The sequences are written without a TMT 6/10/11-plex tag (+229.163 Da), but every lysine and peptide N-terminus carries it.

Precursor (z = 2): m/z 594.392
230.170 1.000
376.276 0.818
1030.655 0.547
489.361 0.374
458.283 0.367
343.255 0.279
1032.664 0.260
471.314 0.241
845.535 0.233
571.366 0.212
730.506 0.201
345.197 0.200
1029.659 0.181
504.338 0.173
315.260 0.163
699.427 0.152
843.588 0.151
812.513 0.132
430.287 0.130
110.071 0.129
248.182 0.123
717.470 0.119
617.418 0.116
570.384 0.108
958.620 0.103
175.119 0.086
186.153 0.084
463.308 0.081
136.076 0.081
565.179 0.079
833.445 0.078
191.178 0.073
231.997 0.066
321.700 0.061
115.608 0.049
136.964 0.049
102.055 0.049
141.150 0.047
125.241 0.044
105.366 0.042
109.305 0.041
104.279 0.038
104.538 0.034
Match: DLLGALK - 80%
Precursor neutral mass: 1186.769 Da
Fragment matches:
230.170 1.000 intact tag
376.276 0.818 y1
1030.655 0.547 ?
489.361 0.374 y2
458.283 0.367 b2
343.255 0.279 ?
1032.664 0.260 ?
471.314 0.241 ?
845.535 0.233 ?
571.366 0.212 b3
730.506 0.201 y5
345.197 0.200 b1
1029.659 0.181 ?
504.338 0.173 ?
315.260 0.163 ?
699.427 0.152 b5
843.588 0.151 y6
812.513 0.132 b6
430.287 0.130 a2
110.071 0.129 ?
248.182 0.123 ?
717.470 0.119 ?
617.418 0.116 y4
570.384 0.108 ?
958.620 0.103 ?
175.119 0.086 ?
186.153 0.084 ?
463.308 0.081 ?
136.076 0.081 ?
565.179 0.079 ?
833.445 0.078 ?
191.178 0.073 ?
231.997 0.066 ?
321.700 0.061 ?
115.608 0.049 ?
136.964 0.049 ?
102.055 0.049 ?
141.150 0.047 ?
125.241 0.044 ?
105.366 0.042 ?
109.305 0.041 ?
104.279 0.038 ?
104.538 0.034 ?

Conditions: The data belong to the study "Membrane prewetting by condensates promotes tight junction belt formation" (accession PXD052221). Sampled organism(s): Canis lupus familiaris. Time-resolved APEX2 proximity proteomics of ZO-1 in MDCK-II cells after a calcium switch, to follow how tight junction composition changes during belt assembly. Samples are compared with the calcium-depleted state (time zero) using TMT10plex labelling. Conditions of this sample: strain: MDCK-II. enzyme=trypsin. Source instrument: Orbitrap Fusion Lumos.